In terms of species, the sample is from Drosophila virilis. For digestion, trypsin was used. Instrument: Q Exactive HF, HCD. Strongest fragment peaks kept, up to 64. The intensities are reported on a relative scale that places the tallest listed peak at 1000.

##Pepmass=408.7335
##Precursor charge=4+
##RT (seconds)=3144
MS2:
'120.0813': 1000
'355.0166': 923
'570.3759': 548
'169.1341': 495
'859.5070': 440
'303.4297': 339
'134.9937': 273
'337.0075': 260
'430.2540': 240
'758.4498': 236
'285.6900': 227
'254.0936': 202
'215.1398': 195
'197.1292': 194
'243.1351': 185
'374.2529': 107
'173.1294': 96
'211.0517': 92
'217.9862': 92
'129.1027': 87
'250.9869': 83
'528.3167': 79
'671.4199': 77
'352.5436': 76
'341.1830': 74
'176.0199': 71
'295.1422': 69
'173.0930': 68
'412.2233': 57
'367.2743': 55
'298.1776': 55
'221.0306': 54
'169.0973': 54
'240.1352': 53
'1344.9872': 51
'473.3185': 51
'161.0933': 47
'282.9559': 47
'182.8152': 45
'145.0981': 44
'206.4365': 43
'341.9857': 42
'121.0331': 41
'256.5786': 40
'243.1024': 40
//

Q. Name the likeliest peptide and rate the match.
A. ATVSAFPVTSTPVKAR [near certain]

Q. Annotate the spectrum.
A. imm F at 120.0813, a2 at 145.0981, internal PV-CO at 169.1341, b2 at 173.0930, internal PV at 197.1292, y5 2+ at 285.6900, internal PVT at 298.1776, b4-H2O at 341.1830, y10 3+ at 352.5436, y3 at 374.2529, b5-H2O at 412.2233, y8 2+ at 430.2540, y4 at 473.3185, y10 2+ at 528.3167, y5 at 570.3759, y6 at 671.4199, y7 at 758.4498, y8 at 859.5070

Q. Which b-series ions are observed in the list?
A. b2.

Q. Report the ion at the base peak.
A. The ion imm F accounts for m/z 120.0813: the immonium ion of phenylalanine.